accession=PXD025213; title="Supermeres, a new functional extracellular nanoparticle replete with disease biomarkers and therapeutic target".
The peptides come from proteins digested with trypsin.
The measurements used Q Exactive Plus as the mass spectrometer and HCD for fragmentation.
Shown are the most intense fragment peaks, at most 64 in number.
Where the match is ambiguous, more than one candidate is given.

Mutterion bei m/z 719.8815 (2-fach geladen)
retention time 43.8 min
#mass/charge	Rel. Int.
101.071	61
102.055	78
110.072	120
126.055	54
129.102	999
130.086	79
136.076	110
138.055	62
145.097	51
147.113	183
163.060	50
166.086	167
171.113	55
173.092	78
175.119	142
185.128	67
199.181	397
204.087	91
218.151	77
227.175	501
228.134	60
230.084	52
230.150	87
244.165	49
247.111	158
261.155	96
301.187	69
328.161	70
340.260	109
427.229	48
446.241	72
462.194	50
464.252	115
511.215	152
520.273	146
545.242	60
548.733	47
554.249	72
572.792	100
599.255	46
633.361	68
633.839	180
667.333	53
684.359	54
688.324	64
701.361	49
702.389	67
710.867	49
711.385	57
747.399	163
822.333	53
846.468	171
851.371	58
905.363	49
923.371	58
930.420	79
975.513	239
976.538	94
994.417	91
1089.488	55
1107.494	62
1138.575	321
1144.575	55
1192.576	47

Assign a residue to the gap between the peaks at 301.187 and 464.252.
The gap comes to 163.065. The residue that fits is tyrosine (Y), residue mass 163.063.

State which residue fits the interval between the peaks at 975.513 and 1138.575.
The difference is 163.062, which corresponds to tyrosine (Y), residue mass 163.063.

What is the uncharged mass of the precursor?
First m/z − 1.00728, then × 2: 1437.748 Da.

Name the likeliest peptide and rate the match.
1) ATKYEVNIGSSAAK: 0.99

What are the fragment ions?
{"147.113": "y(1)", "218.151": "y(2)", "520.273": "y(6)", "633.361": "y(7)", "747.399": "y(8)", "846.468": "y(9)", "975.513": "y(10)", "1138.575": "y(11)", "633.839": "y(12)^2+", "684.359": "y(13)^2+", "173.092": "b(2)", "301.187": "b(3)", "464.252": "b(4)", "129.102": "y(1)-18", "130.086": "y(1)-17", "446.241": "b(4)-18", "145.097": "a(2)", "102.055": "imm E", "136.076": "imm Y"}

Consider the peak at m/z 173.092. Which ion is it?
You are looking at b(2) at m/z 173.092, which corresponds to the first 2 residues (AT), charge 1+.

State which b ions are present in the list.
b2, b3 and b4.

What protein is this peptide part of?
Protocadherin Fat 1 (FAT1, Q14517), residues 2598 to 2611.